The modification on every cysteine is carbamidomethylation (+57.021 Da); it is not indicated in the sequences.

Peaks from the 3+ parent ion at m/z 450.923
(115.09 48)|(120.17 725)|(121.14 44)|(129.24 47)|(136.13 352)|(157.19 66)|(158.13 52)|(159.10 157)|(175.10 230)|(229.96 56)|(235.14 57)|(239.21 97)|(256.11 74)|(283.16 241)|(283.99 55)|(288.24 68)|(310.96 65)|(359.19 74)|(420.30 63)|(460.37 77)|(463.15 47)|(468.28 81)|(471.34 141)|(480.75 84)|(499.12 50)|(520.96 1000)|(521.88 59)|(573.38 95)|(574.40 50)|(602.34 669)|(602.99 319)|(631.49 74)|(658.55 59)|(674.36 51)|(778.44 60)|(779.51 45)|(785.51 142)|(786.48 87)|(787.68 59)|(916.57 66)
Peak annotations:
mz,ion
175.10,y1 +R
288.24,y2 +I
359.19,y3 +A
460.37,y4 +T
573.38,y5 +L
785.51,y7 +PD
471.34,y8^2 +R
520.96,y9^2 +V
602.34,y10^2 +Y
778.44,b6
157.19,y1-H2O
283.16,a2
120.17,imm. F
136.13,imm. Y
786.48,y7 13C
Best match: FYVRPDLTAIR [99%]
Share of listed intensity explained: 68%; Bonds covered: 9 of 10; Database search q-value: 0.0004; Observed mass: 1349.747 Da

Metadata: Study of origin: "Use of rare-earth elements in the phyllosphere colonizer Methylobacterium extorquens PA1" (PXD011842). Sample source (organism): Methylorubrum extorquens PA1. Experimental condition: strain: PA1; material: bacterial cells. Digested with trypsin. Fragmentation was carried out by HCD, with Orbitrap Fusion as the instrument. Fragment masses are of low resolution, good to about 0.5 m/z.